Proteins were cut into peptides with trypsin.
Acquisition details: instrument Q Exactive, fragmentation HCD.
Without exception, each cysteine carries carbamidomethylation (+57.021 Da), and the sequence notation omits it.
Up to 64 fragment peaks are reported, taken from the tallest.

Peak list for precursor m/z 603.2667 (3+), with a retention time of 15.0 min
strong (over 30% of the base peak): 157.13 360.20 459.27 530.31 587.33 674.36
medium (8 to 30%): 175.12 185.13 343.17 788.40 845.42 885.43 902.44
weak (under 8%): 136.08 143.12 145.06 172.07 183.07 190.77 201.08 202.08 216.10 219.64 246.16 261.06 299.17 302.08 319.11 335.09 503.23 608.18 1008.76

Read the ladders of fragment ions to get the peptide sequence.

The precursor m/z of 603.2667 at charge 3+ translates to a neutral mass of 1806.778 Da.

y ions read from the C-terminal end; the starting point is water plus a proton (19.018):
y1 175.12: +156.10 = R
y2 246.16: +71.04 = A
y3 360.20: +114.04 = N
y4 459.27: +99.07 = V
y5 530.31: +71.04 = A
y6 587.33: +57.02 = G
y7 674.36: +87.03 = S
y8 788.40: +114.04 = N
y9 845.42: +57.02 = G
y10 902.44: +57.02 = G
MH+ - last y ion: 905.35 = a gap of unknown composition

b ions: N-terminus first, starting mass one proton (1.007):
b2 185.13: +184.12 = a mass that would fit A + L/I
b3 299.17: +114.04 = N
b5 503.23: +204.06 = a mass that would fit G + M(+15.99)

Joining the ladders at b 503.23 and y 902.44: 403.12 = a gap of unknown composition

Combined: [184.12]N[204.06][403.12]GGNSGAVNAR. These steps give only the mass of each gap.

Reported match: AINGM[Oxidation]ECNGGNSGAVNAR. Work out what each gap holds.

- AI: calculated 184.121, observed 184.12
- GM[Oxidation]: calculated 204.057, observed 204.06
- EC[Carbamidomethyl]N: calculated 403.116, observed 403.12
Whole peptide: calculated 1806.774 Da, measured 1806.778.

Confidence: 0.99
Assigned peaks: [(145.06, "internal SG"), (157.13, "a2+"), (172.07, "internal NG"), (175.12, "y1+"), (185.13, "b2+"), (202.08, "internal NS"), (216.10, "internal SGA"), (246.16, "y2+"), (299.17, "b3+"), (319.11, "internal NGM[Oxidation]"), (343.17, "y3-NH3+"), (360.20, "y3+"), (459.27, "y4+"), (503.23, "b5+"), (530.31, "y5+"), (587.33, "y6+"), (674.36, "y7+"), (788.40, "y8+"), (845.42, "y9+"), (902.44, "y10+")]